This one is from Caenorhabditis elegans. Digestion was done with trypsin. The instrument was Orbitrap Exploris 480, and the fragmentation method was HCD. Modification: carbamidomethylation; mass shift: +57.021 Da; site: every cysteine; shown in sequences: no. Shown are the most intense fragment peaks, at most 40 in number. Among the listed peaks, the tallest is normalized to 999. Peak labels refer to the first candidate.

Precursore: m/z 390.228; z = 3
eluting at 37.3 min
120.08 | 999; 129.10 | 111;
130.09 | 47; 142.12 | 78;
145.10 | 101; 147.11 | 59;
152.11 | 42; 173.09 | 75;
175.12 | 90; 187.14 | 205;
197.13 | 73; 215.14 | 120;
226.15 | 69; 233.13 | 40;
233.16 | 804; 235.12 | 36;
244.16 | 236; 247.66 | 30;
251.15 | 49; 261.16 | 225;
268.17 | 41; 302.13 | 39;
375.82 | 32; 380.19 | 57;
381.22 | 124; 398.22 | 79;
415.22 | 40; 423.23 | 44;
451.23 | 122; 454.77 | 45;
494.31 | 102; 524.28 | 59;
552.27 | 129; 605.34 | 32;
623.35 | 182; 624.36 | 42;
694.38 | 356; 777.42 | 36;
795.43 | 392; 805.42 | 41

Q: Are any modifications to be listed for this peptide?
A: None.

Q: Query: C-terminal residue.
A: Lysine, symbol K.

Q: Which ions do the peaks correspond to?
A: y1 (147.11), y2 (244.16), y3 (381.22), y4 (494.31), y4++ (247.66), y5 (623.35), y6 (694.38), y7 (795.43), y7++ (398.22), y8++ (454.77), b2 (261.16), y1-H2O (129.10), y1-NH3 (130.09), y2-H2O (226.15), y5-H2O (605.34), y7-H2O (777.42), a2 (233.16), int. TA-CO (145.10), int. TA (173.09), int. LT-CO (187.14), int. LT-H2O (197.13), int. LT (215.14), int. HP (235.12), int. IH (251.15), int. TAE (302.13), int. EIH (380.19), int. LTAE (415.22), int. AEIH (451.23), immonium F (120.08)

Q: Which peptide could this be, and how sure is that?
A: LFLTAEIHPK (almost certain)

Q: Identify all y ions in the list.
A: y1, y2, y3, y4, y5, y6, y7 and y8.

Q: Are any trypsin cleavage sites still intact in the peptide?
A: Zero missed sites.

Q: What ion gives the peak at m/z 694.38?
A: The ion y6 accounts for m/z 694.38: the last 6 residues (AEIHPK), charge 1+.

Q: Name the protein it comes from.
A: Dynein heavy chain, cytoplasmic (dhc-1, Q19020), residues 4072 to 4081.